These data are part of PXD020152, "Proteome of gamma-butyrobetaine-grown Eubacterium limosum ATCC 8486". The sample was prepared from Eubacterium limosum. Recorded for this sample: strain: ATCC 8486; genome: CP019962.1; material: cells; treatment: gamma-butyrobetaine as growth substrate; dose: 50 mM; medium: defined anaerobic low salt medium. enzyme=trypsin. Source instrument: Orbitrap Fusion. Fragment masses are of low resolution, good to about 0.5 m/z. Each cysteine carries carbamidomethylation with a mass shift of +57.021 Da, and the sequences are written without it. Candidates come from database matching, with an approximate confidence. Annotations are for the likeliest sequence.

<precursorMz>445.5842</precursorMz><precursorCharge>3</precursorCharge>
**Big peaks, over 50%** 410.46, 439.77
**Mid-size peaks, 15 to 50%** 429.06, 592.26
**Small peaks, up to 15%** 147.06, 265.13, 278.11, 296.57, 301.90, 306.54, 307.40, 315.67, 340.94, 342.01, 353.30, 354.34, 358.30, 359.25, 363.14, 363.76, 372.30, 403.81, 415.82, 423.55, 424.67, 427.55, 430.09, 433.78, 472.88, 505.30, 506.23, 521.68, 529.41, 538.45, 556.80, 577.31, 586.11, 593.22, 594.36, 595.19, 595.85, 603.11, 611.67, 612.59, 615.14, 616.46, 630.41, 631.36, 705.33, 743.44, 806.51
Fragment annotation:
* 278.11 = y2+
* 315.67 = b6++
* 353.30 = y6++
* 363.14 = b7-H2O++
* 372.30 = b7++ or a4+
* 403.81 = y7++
* 415.82 = b8++
* 439.77 = prec-H2O+++
* 505.30 = y4+
* 506.23 = y4+ 13C
* 592.26 = y5+
* 593.22 = y5+ 13C
* 630.41 = b6+
* 705.33 = y6+
Putative IDs:
1. LKGTETLSNLMK: 0.99
Chemical formula: C57H103N15O19S; Monoisotopic mass: 1333.7275 Da; Cleavages seen: 5 of 11; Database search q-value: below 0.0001; Taxon: Eubacterium limosum; Residues whose order the peaks leave open: L1-E5, N9-L10, M11-K12